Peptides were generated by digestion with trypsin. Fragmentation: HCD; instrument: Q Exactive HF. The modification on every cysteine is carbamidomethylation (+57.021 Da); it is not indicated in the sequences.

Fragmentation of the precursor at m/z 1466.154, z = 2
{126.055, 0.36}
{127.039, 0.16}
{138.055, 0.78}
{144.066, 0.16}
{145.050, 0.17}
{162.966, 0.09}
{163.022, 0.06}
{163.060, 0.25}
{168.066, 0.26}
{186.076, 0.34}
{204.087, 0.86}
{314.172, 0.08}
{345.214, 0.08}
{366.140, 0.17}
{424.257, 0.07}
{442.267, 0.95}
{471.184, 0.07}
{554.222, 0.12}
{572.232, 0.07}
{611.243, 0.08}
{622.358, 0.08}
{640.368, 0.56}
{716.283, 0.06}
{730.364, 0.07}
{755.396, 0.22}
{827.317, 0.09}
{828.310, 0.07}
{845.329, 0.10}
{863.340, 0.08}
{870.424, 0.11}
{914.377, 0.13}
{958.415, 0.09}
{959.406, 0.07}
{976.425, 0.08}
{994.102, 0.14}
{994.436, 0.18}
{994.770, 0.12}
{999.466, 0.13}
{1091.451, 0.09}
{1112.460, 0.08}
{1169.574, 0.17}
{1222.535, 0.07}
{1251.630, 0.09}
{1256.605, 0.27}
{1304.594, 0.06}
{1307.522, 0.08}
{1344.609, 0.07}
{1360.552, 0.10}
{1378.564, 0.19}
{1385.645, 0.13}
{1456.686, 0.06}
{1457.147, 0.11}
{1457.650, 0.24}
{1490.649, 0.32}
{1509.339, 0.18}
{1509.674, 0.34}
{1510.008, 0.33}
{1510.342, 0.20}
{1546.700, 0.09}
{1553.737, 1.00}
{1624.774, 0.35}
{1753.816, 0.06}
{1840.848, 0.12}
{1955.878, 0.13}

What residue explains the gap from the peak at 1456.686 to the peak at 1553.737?
Subtraction gives 97.051, which matches the residue mass of proline (P) (97.053).

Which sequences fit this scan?
ENSGTTGSEIDSEAPAESGLEDDPTPPTK (confident)

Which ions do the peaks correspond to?
1553.74	y15
442.27	y4
640.37	y6
1624.77	y16
1256.61	y12
1457.65	parent-17^2
755.40	y7
1378.56	b14
1169.57	y11
1385.65	y13
1955.88	y19
999.47	y9
1840.85	y18
870.42	y8
1457.15	parent-18^2
1360.55	b14-18
845.33	b9-18
1091.45	b11
958.42	b10-18
345.21	y3
1307.52	b13
622.36	y6-18
976.43	b10
863.34	b9
424.26	y4-18
1344.61	y27^2
959.41	b10-17
572.23	b6-18
471.18	b5-18
716.28	b8-18
1753.82	y17
1456.69	y14

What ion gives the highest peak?
At m/z 1553.737: y15, corresponding to the last 15 residues (PAESGLEDDPTPPTK), charge 1+.

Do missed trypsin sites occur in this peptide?
It has none.

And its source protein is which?
Ribosome-binding protein 1 (A0A8R2DL96), residues 76 to 104; the same sequence is also encoded elsewhere (other genes: 2).

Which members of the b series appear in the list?
b9, b10, b11, b13 and b14.